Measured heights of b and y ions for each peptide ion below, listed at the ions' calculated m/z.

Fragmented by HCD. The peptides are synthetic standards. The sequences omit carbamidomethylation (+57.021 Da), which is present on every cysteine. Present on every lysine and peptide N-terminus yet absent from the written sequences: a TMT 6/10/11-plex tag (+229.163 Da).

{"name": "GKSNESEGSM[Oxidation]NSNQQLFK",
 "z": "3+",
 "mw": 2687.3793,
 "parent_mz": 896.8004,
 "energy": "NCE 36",
 "peak_mz": [262.176,287.192,322.728,366.244,376.276,423.266,487.787,523.344,531.303,595.825,624.335,636.428,644.450,667.851,741.369,749.880,764.487,798.390,841.906,857.917,892.545,898.928,922.438,962.957,974.567,1006.588,1026.986,1061.599,1083.529,1093.620,1157.063,1190.642,1201.605,1207.663,1247.663,1334.695,1481.731,1796.849],
 "intensity": [1,3,2,2,74,8,24,100,15,31,23,74,5,39,10,1,43,15,7,5,20,12,9,12,13,22,7,11,3,15,2,23,1,10,11,11,2,1],
 "assignment": ["y2^2","b1","b2^2","b3^2","y1","b4^2","b5^2","y2","b6^2","b7^2","b8^2","y3","b2","b9^2","b10^2","y11^2","y4","b11^2","b12^2","y13^2","y5","b13^2","y14^2","b14^2","b5","y6","b15^2","b6","b16^2","y7","b17^2","b7","y17^2","y8","b8","b9","b10","b13"]}

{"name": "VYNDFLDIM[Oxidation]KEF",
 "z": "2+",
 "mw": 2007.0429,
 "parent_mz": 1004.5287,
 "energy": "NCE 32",
 "peak_mz": [329.239,492.302,606.345,652.387,721.372,799.422,857.468,868.440,912.506,921.989,981.524,1027.533,1096.551,1140.617,1209.635,1287.686,1356.671,1402.713,1516.755,1679.819],
 "intensity": [59,24,19,25,98,13,16,27,29,41,30,13,100,8,24,21,4,6,6,15],
 "assignment": ["b1","b2","b3","y3","b4","y4","b10^2","b5","y5","b11^2","b6","y6","b7","y7","b8","y8","b9","y9","y10","y11"]}

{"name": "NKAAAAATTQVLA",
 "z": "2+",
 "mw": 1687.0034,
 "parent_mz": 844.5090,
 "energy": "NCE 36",
 "peak_mz": [203.139,302.207,344.213,493.313,528.832,579.356,629.880,693.909,701.471,743.443,772.508,799.985,843.545,914.582,985.620,1056.657,1157.704,1258.752,1386.811],
 "intensity": [6,1,2,42,60,65,45,100,3,22,4,2,8,10,11,13,7,5,3],
 "assignment": ["y2","y3","b1","b6^2","b7^2","b8^2","b9^2","b10^2","b2","b11^2","b3","b12^2","b4","b5","b6","b7","b8","b9","b10"]}

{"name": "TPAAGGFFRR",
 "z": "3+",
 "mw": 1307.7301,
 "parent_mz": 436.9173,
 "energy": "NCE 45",
 "peak_mz": [175.119,239.648,331.220,341.693,370.204,405.722,428.271,441.241,489.767,499.308,570.345,627.366,684.388,739.400,810.437,881.474],
 "intensity": [60,1,100,2,2,3,2,4,7,34,3,3,3,2,2,2],
 "assignment": ["y1","y3^2","y2","y5^2","y6^2","y7^2","b2","y8^2","y9^2","b3","b4","b5","b6","y6","y7","y8"]}

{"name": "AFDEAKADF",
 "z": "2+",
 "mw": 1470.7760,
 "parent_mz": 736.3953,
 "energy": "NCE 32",
 "peak_mz": [301.207,448.276,560.824,563.303,596.342,653.856,692.345,709.408,763.382,780.445,909.488,1024.515,1171.583],
 "intensity": [23,9,18,56,16,100,20,9,13,20,35,14,23],
 "assignment": ["b1","b2","b6^2","b3","b7^2","b8^2","b4","y4","b5","y5","y6","y7","y8"]}

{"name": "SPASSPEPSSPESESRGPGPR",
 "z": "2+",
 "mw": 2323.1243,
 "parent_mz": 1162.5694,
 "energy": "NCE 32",
 "peak_mz": [175.119,272.172,317.202,329.193,414.255,426.246,483.267,485.292,572.324,639.369,659.356,720.347,726.401,756.409,833.395,855.443,876.911,885.452,920.427,921.439,942.475,949.950,982.504,1004.472,1026.987,1069.536,1071.518,1075.514,1156.568,1168.571,1255.603,1342.635,1382.664,1439.687,1598.738,1665.783,1752.815,1841.871,1898.893],
 "intensity": [6,6,47,2,1,18,39,16,30,4,47,42,38,2,26,5,11,100,7,5,36,2,2,62,4,17,2,19,12,14,6,2,20,61,15,11,3,7,3],
 "assignment": ["y1","y2","b1","y3","b2","y4","y5","b3","b4","y6","b5","y14^2","y7","b6","y16^2","y8","y17^2","b7","y18^2","b16^2","y9","b17^2","b8","y20^2","b19^2","b9","y10","b20^2","b10","y11","y12","y13","b12","y14","b14","y16","y17","b16","b17"]}